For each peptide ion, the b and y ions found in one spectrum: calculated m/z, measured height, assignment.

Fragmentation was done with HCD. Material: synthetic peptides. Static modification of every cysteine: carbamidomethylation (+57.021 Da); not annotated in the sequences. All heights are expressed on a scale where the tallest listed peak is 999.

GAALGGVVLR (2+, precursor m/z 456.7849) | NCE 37
129.066	220	b(2)+
175.119	143	y(1)+
200.103	329	b(3)+
272.184	8	y(5)++
288.203	29	y(2)+
313.187	71	b(4)+
387.271	58	y(3)+
486.340	31	y(4)+
543.361	167	y(5)+
600.383	999	y(6)+
713.467	223	y(7)+
784.504	84	y(8)+

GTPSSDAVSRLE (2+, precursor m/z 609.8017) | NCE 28
148.060	10	y(1)+
159.076	25	b(2)+
256.129	1	b(3)+
261.145	10	y(2)+
343.161	7	b(4)+
417.246	12	y(3)+
430.193	9	b(5)+
438.725	1	y(8)++
479.733	4	b(10)++
482.241	1	y(9)++
504.278	60	y(4)+
530.767	999	y(10)++
536.275	2	b(11)++
545.220	2	b(6)+
581.291	10	y(11)++
603.346	45	y(5)+
616.257	4	b(7)+
674.383	43	y(6)+
715.326	4	b(8)+
789.410	38	y(7)+
802.358	1	b(9)+
876.442	70	y(8)+
958.459	7	b(10)+
963.474	57	y(9)+
1060.527	58	y(10)+
1071.543	2	b(11)+

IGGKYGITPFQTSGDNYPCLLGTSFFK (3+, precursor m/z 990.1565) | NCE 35
147.113	221	y(1)+
171.113	134	b(2)+
228.134	129	b(3)+
294.181	329	y(2)+
356.229	114	b(4)+
441.250	126	y(3)+
519.293	209	b(5)+
528.282	283	y(4)+
576.314	280	b(6)+
585.305	229	y(10)++
629.329	161	y(5)+
666.836	57	y(11)++
686.351	671	y(6)+
689.398	230	b(7)+
790.446	424	b(8)+
799.435	363	y(7)+
912.519	206	y(8)+
1034.567	104	b(10)+
1072.550	162	y(9)+
1169.602	999	y(10)+
1332.666	123	y(11)+
1618.757	79	y(14)+